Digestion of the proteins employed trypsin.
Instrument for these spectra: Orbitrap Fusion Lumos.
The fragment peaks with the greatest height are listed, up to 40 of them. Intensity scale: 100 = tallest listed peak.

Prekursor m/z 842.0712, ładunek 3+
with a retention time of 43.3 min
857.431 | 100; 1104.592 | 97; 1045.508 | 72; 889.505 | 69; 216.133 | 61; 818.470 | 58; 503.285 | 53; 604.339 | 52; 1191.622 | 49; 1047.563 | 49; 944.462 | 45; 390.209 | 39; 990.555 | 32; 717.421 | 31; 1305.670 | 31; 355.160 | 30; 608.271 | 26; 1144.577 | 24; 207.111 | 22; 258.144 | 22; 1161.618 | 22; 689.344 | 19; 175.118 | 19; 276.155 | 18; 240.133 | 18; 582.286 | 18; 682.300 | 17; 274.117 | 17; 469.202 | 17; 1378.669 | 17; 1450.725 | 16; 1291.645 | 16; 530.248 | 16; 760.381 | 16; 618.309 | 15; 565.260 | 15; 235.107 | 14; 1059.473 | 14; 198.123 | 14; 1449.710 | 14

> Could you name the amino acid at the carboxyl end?
Lysine, symbol K.

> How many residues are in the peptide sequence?
Residues: 24.

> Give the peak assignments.
857.431 is y8, 1045.508 is y10, 216.133 is b2, 503.285 is y4, 944.462 is y9, 355.160 is internal-PAAD, 608.271 is b12-H2O++, 1144.577 is y11, 207.111 is internal-SF-CO, 258.144 is y2-H2O, 689.344 is y6, 276.155 is y2, 240.133 is internal-PAA, 582.286 is internal-PAADNI, 682.300 is b13-NH3++, 469.202 is internal-PAADN, 1378.669 is y13, 1291.645 is y12, 530.248 is b10++, 760.381 is y7, 618.309 is y5, 235.107 is internal-SF, 1059.473 is b10, 198.123 is b2-H2O

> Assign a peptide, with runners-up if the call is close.
SKYDSNLGGHSSFVTSPAADNIEK, 0.99

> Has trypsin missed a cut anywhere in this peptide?
1; cleavage was missed after K2.

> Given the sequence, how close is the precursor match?
Error +1.6 ppm vs. calculated m/z 842.0699.

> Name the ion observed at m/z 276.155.
m/z 276.155 = y2; the last 2 residues (EK), charge 1+.